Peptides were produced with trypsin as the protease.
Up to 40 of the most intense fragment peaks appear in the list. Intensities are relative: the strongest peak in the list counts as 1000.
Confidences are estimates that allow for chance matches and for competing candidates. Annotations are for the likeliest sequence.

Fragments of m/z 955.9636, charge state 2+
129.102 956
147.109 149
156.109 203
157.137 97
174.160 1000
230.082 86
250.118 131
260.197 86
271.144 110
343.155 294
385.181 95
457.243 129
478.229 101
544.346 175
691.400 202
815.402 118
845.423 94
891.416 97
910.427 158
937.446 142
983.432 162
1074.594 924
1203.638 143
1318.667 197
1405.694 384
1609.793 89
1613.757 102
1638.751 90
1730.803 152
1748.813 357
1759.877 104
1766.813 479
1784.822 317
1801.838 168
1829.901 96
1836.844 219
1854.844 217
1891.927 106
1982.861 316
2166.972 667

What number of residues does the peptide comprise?
17 residues.

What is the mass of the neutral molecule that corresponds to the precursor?
Applying (m/z − 1.00728) × 2 yields 1909.913 Da.

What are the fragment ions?
y1-H2O = 129.102, y10 = 1074.594, y13 = 1405.694, y12 = 1318.667, y5 = 544.346, y11 = 1203.638, y2 = 260.197

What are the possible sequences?
IDNYSDEPTNAFGQVLK
Match confidence: firm

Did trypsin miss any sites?
Missed sites: 0.